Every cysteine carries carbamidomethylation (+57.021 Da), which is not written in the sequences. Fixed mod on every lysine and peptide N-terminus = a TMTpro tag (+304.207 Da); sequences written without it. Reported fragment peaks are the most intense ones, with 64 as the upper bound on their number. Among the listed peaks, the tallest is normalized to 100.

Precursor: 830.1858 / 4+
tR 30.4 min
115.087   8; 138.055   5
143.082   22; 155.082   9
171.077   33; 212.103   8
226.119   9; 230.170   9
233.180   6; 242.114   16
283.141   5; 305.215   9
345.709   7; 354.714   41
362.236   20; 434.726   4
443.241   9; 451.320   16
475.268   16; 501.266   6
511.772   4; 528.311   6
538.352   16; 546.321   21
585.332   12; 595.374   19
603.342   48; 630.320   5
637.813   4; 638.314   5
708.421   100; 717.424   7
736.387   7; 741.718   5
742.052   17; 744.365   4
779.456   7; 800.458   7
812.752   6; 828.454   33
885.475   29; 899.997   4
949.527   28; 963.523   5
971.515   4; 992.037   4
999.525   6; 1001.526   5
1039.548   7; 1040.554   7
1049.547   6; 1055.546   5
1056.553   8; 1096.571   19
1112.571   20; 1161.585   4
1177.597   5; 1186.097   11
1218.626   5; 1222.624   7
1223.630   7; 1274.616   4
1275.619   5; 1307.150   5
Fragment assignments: 143.082 int. GP(+15.99)-28; 155.082 int. GP; 171.077 int. GP(+15.99); 226.119 int. PQ; 242.114 int. PSG; 283.141 int. GPQ; 305.215 whole tag; 345.709 y4-18(2+); 354.714 y4(2+); 362.236 b1; 451.320 y1; 475.268 y7(2+); 528.311 b3-18; 538.352 y2; 546.321 b3; 585.332 b4-18; 595.374 y3; 603.342 b4; 708.421 y4; 779.456 y5; 800.458 a6; 828.454 b6; 885.475 b7; 949.527 y7; 1039.548 b17-18(2+); 1055.546 b9; 1112.571 b10; 1222.624 y10; 1223.630 y10 isotope
Best hit: GPSGPQGP(+15.99)GGP(+15.99)P(+15.99)GPKGNSGEP(+15.99)GAP(+15.99)GSK [0.35] / GPSGPQGP(+15.99)GGPP(+15.99)GP(+15.99)KGNSGEP(+15.99)GAP(+15.99)GSK [0.35]
Too few site-determining ions to place the modification firmly.
Neutral mass: 3316.714 Da

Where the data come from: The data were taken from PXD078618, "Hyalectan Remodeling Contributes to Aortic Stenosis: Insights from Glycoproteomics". The specimen is from Homo sapiens. The sample: material: aortic valve leaflet; extract: guanidine HCl extract, glycopeptide enriched (HILIC-Z); multiplexed groups: control valve, noncalcified and calcified regions of diseased valve, pooled reference. The proteins had been digested by trypsin. Note that the data were acquired on Orbitrap Ascend with HCD fragmentation.